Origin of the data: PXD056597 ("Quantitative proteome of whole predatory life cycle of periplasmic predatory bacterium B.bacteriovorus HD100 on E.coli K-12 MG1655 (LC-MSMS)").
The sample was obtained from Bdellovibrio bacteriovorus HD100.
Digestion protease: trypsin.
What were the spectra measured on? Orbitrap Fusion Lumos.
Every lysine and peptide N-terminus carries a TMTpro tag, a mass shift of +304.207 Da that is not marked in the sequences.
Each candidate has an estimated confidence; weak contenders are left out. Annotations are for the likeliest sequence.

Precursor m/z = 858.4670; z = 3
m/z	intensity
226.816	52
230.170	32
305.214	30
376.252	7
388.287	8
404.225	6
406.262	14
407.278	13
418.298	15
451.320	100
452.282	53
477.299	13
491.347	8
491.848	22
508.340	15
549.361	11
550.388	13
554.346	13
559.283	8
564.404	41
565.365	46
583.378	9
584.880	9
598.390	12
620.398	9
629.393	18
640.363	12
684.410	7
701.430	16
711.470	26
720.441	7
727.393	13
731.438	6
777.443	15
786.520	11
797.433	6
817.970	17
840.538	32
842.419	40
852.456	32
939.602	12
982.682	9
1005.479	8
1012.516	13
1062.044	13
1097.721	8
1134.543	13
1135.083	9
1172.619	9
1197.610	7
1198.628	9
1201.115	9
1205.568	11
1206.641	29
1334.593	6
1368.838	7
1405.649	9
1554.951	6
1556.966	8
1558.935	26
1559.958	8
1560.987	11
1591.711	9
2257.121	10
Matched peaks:
451.320: y1 +K
550.388: y2 +V
982.682: y3 +K
491.848: y3^2
1097.721: y4 +D
549.361: y4^2
584.880: y5^2 +A
620.398: y6^2 +A
1368.838: y7 +E
720.441: y8^2 +A
406.262: b1 +T
477.299: b2 +A
640.363: b3 +Y
727.393: b4 +S
842.419: b5 +D
1005.479: b6 +Y
1134.543: b7 +E
1205.568: b8 +A
1334.593: b9 +E
1405.649: b10 +A
1591.711: b12 +AD
1012.516: b13^2 +K
1062.044: b14^2 +V
852.456: prec-18^3
305.214: intact tag
ID: TAYSDYEAEAADKVK - 0.99
Chemical formula: C96[13C]21H184N20[15N]6O37; Monoisotopic mass: 2572.3842 Da; Mass error: -2.0 ppm; Explained intensity: 40%; Bond coverage: 14 of 14; Protein match: Adenylate cyclase (cyaA, Q6MNW4); Precursor neutral mass: 2572.379 Da